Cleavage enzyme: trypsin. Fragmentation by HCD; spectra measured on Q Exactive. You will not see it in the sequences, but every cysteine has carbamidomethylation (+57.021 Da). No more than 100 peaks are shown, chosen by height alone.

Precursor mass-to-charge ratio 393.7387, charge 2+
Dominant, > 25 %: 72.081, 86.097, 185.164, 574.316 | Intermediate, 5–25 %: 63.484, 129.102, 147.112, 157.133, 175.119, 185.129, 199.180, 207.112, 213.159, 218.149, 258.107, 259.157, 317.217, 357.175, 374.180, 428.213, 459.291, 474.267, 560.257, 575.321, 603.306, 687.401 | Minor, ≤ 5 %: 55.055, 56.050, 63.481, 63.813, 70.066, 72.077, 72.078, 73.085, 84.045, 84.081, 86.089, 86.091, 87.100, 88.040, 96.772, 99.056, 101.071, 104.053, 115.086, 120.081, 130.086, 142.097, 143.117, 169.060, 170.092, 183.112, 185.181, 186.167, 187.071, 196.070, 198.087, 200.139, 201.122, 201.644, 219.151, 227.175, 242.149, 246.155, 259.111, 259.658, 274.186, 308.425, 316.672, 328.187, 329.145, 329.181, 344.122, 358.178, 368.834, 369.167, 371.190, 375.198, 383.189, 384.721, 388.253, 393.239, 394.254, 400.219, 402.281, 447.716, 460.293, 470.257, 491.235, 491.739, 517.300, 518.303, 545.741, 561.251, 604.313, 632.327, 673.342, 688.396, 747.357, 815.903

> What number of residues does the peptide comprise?
Its length is 8 residues.

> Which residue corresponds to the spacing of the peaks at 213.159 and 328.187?
Peak-to-peak difference 115.028; matches aspartate (D), residue mass 115.027.

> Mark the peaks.
imm(V)	72.081
imm(V) M+1	73.085
imm(K-NH3)	84.081
imm(L/I)	86.097
imm(L/I) M+1	87.100
imm(D)	88.040
y1-H2O	129.102
y1-NH3	130.086
y1	147.112
a2	185.164
a2 M+1	186.167
internal-DA	187.071
y2-H2O	200.139
y2-NH3	201.122
b2	213.159
y2	218.149
y2 M+1	219.151
internal-AAV	242.149
internal-DAA	258.107
internal-DAA M+1	259.111
y3	317.217
b3	328.187
internal-DAAV	357.175
internal-DAAV M+1	358.178
internal-LDAA	371.190
y4	388.253
y5	459.291
y5 M+1	460.293
b5	470.257
y6	574.316
y6 M+1	575.321
y7	687.401

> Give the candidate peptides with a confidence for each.
VLDAAVAK [99%]

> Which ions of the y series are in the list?
y1, y2, y3, y4, y5, y6 and y7.

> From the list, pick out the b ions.
b2, b3 and b5.

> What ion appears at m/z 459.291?
The peak at m/z 459.291 comes from y5, that is, the last 5 residues (AAVAK), charge 1+.

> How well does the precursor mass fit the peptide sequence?
Referenced to the computed m/z of 393.7396, the error is -2.4 ppm.